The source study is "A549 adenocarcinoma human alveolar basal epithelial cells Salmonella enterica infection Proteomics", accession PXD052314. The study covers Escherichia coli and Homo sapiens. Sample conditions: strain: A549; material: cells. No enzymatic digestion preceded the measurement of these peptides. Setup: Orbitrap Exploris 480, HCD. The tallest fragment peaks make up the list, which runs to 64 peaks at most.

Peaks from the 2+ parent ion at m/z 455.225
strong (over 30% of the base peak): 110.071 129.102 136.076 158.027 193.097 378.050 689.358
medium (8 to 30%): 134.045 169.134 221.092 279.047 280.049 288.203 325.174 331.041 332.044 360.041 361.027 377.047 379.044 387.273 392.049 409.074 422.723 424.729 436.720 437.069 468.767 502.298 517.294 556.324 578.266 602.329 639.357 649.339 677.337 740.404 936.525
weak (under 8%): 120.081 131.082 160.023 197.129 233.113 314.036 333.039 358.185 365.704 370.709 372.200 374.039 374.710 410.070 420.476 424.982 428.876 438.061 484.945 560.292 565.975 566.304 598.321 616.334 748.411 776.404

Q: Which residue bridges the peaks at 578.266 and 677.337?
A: The step is 99.071; valine (V) has residue mass 99.068 and matches it.

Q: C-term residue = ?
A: Aspartate (D).

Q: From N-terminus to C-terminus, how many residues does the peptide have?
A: The peptide is 8 residues long.

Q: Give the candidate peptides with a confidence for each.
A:
1) GYSNRVVD	99%

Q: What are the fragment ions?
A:
ion	m/z
y1	134.045
immonium Y	136.076
a2	193.097
b2	221.092
y2	233.113
internal SNR	358.185
b5	578.266
y5	602.329
a6	649.339
b6	677.337
y6	689.358
a7	748.411
b7	776.404
Probable second peptide in the scan: GRSRSAQEPARKKQDPPVTHDLRV (6+, m/z 455.58): y3 387.273, y4 502.298, y5 639.357, y6 740.404, y8 936.525